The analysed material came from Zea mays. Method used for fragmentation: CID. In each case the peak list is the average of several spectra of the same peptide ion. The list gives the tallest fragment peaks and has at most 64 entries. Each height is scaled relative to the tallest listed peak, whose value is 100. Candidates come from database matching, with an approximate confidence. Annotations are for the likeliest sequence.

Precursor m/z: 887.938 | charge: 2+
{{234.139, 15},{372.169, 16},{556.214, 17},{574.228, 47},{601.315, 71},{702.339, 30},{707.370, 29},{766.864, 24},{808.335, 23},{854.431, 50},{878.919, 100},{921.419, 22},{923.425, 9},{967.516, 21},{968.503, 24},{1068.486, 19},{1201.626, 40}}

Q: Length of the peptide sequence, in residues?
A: The peptide has 15 residues.

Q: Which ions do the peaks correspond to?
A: y2 234.14, y6 707.37, y7 854.43, y8 967.52, y10 1201.63, y10 2+ 601.32, y12 2+ 702.34, y13 2+ 766.86, b3 372.17, b5 574.23, b7 808.34, b8 921.42, b9 1068.49, b5-H2O 556.21, p-H2O 2+ 878.92, y8 M+1 968.50

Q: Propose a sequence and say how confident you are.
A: ELESDPHLFSC[Carbamidomethyl]ILSK
P(correct): 99%

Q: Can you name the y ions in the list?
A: y2, y6, y7, y8, y10, y12 and y13.

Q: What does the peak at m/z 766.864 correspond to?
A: The peak at m/z 766.864 is the ion y13 2+, which here means the last 13 residues (ESDPHLFSCILSK), charge 2+.

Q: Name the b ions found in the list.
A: b3, b5, b7, b8 and b9.